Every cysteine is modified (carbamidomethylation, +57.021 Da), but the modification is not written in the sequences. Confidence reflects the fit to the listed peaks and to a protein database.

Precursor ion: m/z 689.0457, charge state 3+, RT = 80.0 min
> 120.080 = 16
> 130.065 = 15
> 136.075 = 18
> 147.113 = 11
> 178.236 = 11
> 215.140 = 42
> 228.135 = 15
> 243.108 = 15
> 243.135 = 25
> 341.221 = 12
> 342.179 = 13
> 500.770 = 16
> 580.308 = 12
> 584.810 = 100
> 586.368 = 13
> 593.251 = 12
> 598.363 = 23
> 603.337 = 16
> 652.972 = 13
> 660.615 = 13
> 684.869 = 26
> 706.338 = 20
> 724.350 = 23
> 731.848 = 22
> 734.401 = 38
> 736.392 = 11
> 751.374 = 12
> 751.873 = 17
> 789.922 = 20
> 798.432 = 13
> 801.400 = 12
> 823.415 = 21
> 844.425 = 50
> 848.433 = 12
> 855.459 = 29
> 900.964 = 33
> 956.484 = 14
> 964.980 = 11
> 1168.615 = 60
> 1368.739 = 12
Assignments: F immonium = 120.080 | y1 = 147.113 | a2 = 215.140 | int. LN = 228.135 | int. NQ = 243.108 | b2 = 243.135 | int. LLN = 341.221 | int. NQV = 342.179 | y9++ = 500.770 | b5-H2O = 580.308 | y11++ = 584.810 | y13++ = 684.869 | y14++ = 734.401 | y15-NH3++ = 789.922 | y15++ = 798.432 | y16++ = 855.459 | y11 = 1168.615 | y13 = 1368.739
Suggested sequence: ELLNQVSIPAHFVALNGDK - 0.90
Modified residues: none
Formula: C93H149N25O28
Calculated monoisotopic mass: 2064.1004 Da
Precursor mass error: +7.2 ppm
Backbone bonds with an ion: 8 of 18
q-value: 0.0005
Precursor neutral mass: 2064.115 Da

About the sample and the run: The proteins had been digested by trypsin. Data were collected with HCD fragmentation on Orbitrap Fusion Lumos.